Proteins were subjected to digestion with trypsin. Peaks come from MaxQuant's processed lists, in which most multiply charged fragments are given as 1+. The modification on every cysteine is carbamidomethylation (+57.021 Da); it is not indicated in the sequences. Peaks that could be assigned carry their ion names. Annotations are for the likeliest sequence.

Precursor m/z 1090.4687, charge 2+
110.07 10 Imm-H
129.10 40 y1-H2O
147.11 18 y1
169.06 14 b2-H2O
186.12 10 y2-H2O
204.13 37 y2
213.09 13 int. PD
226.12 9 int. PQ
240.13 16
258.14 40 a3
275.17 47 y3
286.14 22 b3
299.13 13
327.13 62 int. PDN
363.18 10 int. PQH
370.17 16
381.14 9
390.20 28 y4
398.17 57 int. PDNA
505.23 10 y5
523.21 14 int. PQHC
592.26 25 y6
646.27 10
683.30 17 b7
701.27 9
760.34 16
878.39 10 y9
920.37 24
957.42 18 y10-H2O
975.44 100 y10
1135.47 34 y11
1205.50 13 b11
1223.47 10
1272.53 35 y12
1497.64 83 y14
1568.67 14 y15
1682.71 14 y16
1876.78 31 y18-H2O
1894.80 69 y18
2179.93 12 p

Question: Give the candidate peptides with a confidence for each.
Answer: [+42.0106]-SGVPDNAPQHCPGTQSDDAGK
How sure: 0.99

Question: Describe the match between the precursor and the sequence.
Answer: The theoretical value, m/z 1090.4691, yields a relative error of -0.4 ppm.